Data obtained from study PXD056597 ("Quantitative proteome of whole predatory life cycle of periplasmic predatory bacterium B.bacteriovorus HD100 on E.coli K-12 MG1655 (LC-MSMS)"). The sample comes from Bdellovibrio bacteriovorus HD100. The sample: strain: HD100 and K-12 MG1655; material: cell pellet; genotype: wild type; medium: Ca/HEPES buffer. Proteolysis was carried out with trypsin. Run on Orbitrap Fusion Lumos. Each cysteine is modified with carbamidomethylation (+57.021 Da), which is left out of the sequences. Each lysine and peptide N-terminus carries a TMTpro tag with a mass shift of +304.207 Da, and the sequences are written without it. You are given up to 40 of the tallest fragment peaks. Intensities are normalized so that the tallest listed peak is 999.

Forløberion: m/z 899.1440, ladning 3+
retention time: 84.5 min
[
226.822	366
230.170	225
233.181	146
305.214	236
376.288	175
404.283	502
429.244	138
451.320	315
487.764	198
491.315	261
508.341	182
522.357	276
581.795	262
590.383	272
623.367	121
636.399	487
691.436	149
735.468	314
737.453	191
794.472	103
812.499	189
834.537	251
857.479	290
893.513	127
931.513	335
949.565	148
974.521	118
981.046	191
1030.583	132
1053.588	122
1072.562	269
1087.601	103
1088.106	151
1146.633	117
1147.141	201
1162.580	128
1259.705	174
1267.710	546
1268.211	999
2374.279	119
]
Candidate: GIAQDAGGMGLMIAFTPHDGK
Probability correct: 0.90
Other candidates: none
Modifications: only the fixed ones
Calculated monoisotopic mass: 2694.4119 Da
Mass error: -0.6 ppm
Intensity explained: 19%
Protein match: Acetylornithine/succinyldiaminopimelate aminotransferase (argD, Q6MRF9)
Location: 382-402
Taxon: Bdellovibrio bacteriovorus
Precursor neutral mass: 2694.410 Da
Explained peaks:
y1+ +K: 451.32
y2+ +G: 508.34
y3+ +D: 623.37
y5+ +PH: 857.48
y5++: 429.24
b8+: 974.52
b10+ +MG: 1162.58
y2-NH3+: 491.32
cleaved tag: 305.21